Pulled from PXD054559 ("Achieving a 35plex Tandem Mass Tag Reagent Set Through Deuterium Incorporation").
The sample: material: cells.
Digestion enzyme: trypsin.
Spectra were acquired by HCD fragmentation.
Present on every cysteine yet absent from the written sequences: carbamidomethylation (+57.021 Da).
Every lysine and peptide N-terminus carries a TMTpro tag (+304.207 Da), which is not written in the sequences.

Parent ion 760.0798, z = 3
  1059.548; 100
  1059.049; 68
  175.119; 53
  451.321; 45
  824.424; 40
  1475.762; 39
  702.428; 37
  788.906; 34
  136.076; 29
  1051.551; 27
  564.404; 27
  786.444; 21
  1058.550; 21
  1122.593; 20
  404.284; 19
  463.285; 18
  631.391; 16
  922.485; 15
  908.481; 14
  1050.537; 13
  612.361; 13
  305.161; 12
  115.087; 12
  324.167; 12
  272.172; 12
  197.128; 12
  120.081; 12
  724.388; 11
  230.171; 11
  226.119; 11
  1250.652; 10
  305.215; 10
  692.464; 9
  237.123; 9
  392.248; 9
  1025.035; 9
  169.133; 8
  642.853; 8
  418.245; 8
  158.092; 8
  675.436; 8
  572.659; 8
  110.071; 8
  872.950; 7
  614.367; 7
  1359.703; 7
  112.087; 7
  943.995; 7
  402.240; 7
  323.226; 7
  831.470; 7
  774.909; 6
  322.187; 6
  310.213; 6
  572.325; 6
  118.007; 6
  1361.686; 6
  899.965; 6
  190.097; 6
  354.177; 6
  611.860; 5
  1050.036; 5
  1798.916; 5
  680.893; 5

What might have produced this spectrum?
SAPSRPQQAGYEAPVLFR (firm)

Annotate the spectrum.
175.119  y_1
322.187  y_2
631.391  y_5
702.428  y_6
831.470  y_7
1051.551  y_9
1122.593  y_10
1250.652  y_11
1475.762  y_13
908.481  y_16 2+
943.995  y_17 2+
392.248  b_1
463.285  b_2
402.240  b_5 2+
642.853  b_10 2+
724.388  b_11 2+
788.906  b_12 2+
824.424  b_13 2+
872.950  b_14 2+
922.485  b_15 2+
158.092  y_1-NH3
305.161  y_2-NH3
418.245  y_3-NH3
614.367  y_5-NH3
1361.686  y_12-NH3
1798.916  y_16-NH3
899.965  y_16-NH3 2+
786.444  b_5-NH3
169.133  internal-PV-CO
197.128  internal-PV
226.119  internal-PQ
310.213  internal-PVL
354.177  internal-PQQ
112.087  R-NH3 immonium
120.081  F immonium
136.076  Y immonium
305.215  intact tag

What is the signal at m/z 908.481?
m/z: 908.481 | Ion: y_16 2+ | Description: the last 16 residues (PSRPQQAGYEAPVLFR), charge 2+

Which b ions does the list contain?
b1, b2, b5, b10, b11, b12, b13, b14 and b15.

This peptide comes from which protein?
Biogenesis of lysosome-related organelles complex 1 subunit 4 (BLOC1S4, Q9NUP1), residues 186 to 203.